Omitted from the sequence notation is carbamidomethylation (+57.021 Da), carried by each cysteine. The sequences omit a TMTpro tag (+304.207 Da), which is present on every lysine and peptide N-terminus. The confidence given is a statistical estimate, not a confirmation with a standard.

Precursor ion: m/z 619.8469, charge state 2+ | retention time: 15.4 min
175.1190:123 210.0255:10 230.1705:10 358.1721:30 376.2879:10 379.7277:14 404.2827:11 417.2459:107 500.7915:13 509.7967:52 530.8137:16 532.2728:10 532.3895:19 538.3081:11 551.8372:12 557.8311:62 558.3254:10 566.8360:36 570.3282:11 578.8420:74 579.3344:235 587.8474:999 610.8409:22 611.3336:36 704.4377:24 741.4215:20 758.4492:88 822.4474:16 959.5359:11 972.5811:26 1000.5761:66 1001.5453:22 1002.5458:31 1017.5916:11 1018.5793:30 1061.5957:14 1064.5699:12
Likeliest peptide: VRM[+15.9949]DLER, 98%
Molecular formula: C45[13C]7H92N14[15N]2O16S
Calculated monoisotopic mass: 1237.6773 Da
Explained intensity: 66%
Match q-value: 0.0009
Interpreted peaks: {"y1": 175.1190, "y3": 417.2459, "y4": 532.2728, "b1": 404.2827, "b4": 822.4474, "b6": 1064.5699, "b4-CH4SO": 758.4492, "b6-CH4SO": 1000.5761, "a1": 376.2879, "a2": 532.3895, "prec-CH4SO^2": 587.8474, "prec-H2O^2": 610.8409, "prec-NH3^2": 611.3336}

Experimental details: The sample under study is from Mus musculus. Conditions of this sample: material: heart. Proteolysis: trypsin. Instrument used: Orbitrap Fusion Lumos. Fragmentation used: HCD.